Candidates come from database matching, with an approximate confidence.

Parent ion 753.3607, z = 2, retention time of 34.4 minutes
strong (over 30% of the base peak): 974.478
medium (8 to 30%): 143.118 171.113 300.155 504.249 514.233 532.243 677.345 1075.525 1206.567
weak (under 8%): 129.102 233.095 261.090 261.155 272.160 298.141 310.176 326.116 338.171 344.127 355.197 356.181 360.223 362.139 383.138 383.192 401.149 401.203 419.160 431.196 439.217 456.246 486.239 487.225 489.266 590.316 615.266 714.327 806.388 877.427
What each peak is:
* 129.102 = y1-18
* 143.118 = a2
* 171.113 = b2
* 233.095 = int. MT
* 261.090 = int. EM
* 261.155 = y2
* 272.160 = a3
* 298.141 = int. PAE
* 300.155 = b3
* 344.127 = int. EMT-18
* 360.223 = y3
* 362.139 = int. EMT
* 431.196 = b4
* 439.217 = y8^2
* 489.266 = y4
* 504.249 = a5
* 514.233 = b5-18
* 532.243 = b5
* 590.316 = y5
* 677.345 = y6
* 806.388 = y7
* 877.427 = y8
* 974.478 = y9
* 1075.525 = y10
* 1206.567 = y11
ID: GIEMTPAESTEVNK [almost certain, 99%]
Modified residues: none | Precursor mass error: -0.7 ppm | Intensity explained: 82% | Protein match: Reticulon-1 (RTN1, Q16799) | Location: 167-180 | Species: Homo sapiens | Neutral mass: 1504.707 Da | Order taken from the database: G1-I2, N13-K14

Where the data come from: Organism: Homo sapiens. For these spectra the fragmentation method was HCD.